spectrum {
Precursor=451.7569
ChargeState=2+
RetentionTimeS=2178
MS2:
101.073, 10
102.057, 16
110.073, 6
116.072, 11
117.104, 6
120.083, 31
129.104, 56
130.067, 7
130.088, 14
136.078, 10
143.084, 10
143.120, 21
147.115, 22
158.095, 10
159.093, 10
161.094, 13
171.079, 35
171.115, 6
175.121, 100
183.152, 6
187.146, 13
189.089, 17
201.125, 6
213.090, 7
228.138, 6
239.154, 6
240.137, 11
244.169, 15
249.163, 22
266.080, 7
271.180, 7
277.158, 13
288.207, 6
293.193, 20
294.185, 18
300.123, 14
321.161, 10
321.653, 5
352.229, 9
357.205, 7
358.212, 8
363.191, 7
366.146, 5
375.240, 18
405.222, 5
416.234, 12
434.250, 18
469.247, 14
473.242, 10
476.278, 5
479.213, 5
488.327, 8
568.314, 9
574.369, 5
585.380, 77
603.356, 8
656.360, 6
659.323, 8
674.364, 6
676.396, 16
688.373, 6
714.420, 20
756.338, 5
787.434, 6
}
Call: STEPISIR
Estimated probability: 99%
Monoisotopic mass: 901.4869 Da; Mass error: +13.7 ppm; Intensity explained: 41%; Precursor neutral mass: 901.499 Da
Assigned peaks: 175.121 [y1], 585.380 [y5], 171.079 [b2-H2O], 714.420 [y6], 293.193 [y5(2+)], 375.240 [y3], 189.089 [b2], 102.057 [immonium E], 300.123 [b3-H2O], 161.094 [a2], 158.095 [y1-NH3], 488.327 [y4], 358.212 [y3-NH3], 271.180 [y2-NH3], 288.207 [y2]

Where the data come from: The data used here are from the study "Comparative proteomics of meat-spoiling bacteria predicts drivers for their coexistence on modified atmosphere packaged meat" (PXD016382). Experimental condition: material: bacterial cells; medium: meat simulation medium; time: exponential growth phase. Proteolysis was carried out with trypsin. Fragmentation was carried out by HCD, with Q Exactive HF-X as the instrument.